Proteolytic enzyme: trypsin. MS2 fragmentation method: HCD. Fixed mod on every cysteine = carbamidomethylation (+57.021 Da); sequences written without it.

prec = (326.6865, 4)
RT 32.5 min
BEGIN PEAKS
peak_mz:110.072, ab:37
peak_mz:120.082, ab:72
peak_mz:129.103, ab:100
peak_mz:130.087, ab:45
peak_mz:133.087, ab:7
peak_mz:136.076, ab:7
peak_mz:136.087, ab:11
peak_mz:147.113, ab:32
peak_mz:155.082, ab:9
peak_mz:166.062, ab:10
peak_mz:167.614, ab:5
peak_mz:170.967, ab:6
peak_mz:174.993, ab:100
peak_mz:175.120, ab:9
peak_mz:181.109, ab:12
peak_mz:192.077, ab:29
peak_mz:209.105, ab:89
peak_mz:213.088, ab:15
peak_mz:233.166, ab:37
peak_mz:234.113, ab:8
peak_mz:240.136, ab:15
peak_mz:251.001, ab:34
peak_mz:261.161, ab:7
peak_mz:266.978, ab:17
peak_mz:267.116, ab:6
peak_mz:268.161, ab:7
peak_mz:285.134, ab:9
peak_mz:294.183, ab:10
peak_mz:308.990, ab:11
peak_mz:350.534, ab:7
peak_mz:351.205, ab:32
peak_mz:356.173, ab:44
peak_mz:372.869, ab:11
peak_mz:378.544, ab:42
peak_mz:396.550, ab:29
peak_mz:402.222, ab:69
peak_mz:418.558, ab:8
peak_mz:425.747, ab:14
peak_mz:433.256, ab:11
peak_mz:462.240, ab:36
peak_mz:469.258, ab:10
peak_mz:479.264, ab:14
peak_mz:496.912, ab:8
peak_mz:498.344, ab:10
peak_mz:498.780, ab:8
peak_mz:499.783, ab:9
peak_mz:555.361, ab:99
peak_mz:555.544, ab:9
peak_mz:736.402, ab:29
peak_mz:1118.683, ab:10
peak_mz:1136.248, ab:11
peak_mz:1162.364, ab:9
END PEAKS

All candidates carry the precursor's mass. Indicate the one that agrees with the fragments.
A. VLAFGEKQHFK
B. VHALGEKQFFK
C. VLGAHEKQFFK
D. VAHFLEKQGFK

Answer: D
How many b and y ions does each candidate match? 3 for A, 4 for B, 3 for C and 9 for D.

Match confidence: 99%
Labelled peaks: 129.103 is y1-H2O, 120.082 is immonium F, 402.222 is y10+++, 130.087 is y1-NH3, 356.173 is internal-AHF, 378.544 is y9+++, 110.072 is immonium H, 462.240 is y4-NH3, 351.205 is y3, 147.113 is y1, 736.402 is y6, 240.136 is y4++, 479.264 is y4, 469.258 is internal-AHFL, 294.183 is y2, 498.780 is y8++